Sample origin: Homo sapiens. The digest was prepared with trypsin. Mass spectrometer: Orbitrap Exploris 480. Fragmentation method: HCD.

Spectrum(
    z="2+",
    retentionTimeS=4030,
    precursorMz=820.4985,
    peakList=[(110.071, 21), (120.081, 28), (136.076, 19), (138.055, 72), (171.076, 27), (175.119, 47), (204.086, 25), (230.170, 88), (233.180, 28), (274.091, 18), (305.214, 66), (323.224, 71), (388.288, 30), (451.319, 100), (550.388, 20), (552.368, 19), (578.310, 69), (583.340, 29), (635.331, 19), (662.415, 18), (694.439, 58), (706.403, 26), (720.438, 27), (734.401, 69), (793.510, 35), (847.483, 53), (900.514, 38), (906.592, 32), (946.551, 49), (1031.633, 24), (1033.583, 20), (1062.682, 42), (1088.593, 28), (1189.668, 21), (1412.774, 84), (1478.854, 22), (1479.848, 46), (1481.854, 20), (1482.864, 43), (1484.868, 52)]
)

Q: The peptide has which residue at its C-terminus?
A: Lysine, written K.

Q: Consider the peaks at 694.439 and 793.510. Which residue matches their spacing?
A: The spacing comes out at 99.071. That corresponds to valine (V), residue mass 99.068.

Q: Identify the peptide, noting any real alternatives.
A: (tmtpro)-SADGVIVSGVK(tmtpro) (0.99)

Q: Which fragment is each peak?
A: {"y1": 451.32, "y2": 550.39, "y4": 694.44, "y5": 793.51, "y6": 906.59, "y8": 1062.68, "b3": 578.31, "b4": 635.33, "b5": 734.40, "b6": 847.48, "b7": 946.55, "b8": 1033.58, "b10": 1189.67, "a5": 706.40, "cleaved tag": 305.21}

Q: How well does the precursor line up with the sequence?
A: Against the calculated m/z of 820.4974, the error is +1.4 ppm.

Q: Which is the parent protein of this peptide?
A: Sorting nexin-6 (SNX6, Q9UNH7), residues 194 to 204.